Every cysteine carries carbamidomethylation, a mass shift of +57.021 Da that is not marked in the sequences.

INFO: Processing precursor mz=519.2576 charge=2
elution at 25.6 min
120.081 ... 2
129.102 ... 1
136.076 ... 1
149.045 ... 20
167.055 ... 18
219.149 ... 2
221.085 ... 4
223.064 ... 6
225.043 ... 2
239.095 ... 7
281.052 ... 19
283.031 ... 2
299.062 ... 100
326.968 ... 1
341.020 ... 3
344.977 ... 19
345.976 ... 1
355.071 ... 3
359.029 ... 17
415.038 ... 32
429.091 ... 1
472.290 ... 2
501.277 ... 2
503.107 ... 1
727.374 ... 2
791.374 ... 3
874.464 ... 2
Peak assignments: y4 472.290 | y7 +GM[Oxidation]D 791.374 | y7-CH4SO 727.374 | a2 219.149 | imm F 120.081
Rank 1: VFGM[Oxidation]DPVTR (prob. 0.90)
Modifications: oxidation on M4
Chemical formula: C45H72N12O14S
Precursor mass error: -0.5 ppm
Bond coverage: 2 of 8
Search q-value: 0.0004
Observed mass: 1036.501 Da
Order not shown by the fragments: V1-F2, G3-D5, P6-R9

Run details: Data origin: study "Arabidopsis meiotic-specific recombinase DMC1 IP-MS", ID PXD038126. Source species: Arabidopsis thaliana. Recorded for this sample: treatment: anti-FLAG immunoprecipitation. The peptides come from proteins digested with trypsin. MS/MS on Orbitrap Fusion Lumos, fragmentation by HCD.